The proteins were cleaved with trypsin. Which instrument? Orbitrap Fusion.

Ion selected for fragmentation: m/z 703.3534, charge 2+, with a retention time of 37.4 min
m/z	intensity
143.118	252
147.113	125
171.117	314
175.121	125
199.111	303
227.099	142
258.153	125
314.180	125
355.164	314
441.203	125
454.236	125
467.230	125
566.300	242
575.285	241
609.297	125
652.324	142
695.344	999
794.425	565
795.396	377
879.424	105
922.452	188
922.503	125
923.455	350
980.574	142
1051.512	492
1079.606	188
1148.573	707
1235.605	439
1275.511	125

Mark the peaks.
175.121 y1; 467.230 y3; 566.300 y4; 695.344 y5; 1051.512 y8; 1148.573 y9; 1235.605 y10; 171.117 b2; 609.297 y10-H2O²⁺; 143.118 a2; 355.164 int PEQ; 454.236 int PEQV

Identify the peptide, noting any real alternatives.
GLSPEQVEVYER (confident, 98%)

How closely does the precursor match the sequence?
Using the theoretical m/z of 703.3515, one obtains an error of +2.7 ppm.

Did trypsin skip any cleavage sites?
None.

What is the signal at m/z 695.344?
Ion y5 is the peak at m/z 695.344: the last 5 residues (EVYER), charge 1+.